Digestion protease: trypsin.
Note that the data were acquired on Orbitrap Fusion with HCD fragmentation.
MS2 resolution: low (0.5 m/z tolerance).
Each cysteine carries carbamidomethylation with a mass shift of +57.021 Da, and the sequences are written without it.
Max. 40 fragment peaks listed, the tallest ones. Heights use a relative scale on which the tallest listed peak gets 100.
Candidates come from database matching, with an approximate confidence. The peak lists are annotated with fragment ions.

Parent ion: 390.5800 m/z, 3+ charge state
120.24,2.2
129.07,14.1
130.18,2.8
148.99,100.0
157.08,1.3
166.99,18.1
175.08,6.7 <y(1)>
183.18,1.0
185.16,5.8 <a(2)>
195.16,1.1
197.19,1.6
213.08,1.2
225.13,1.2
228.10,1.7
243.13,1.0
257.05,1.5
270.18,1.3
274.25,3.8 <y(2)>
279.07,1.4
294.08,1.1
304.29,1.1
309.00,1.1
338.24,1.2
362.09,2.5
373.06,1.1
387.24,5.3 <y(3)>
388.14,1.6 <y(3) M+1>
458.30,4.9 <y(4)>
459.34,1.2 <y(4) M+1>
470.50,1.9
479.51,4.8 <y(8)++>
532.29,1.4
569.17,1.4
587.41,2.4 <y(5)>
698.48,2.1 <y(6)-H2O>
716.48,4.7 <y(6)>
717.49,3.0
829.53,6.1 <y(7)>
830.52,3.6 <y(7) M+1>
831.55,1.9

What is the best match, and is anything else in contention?
1. LVKIEEALVR: 99%

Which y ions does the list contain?
y1, y2, y3, y4, y5, y6, y7 and y8.

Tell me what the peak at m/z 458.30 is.
The ion y(4) gives the peak at m/z 458.30; it corresponds to the last 4 residues (ALVR), charge 1+.

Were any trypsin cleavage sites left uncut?
1 missed: after K3.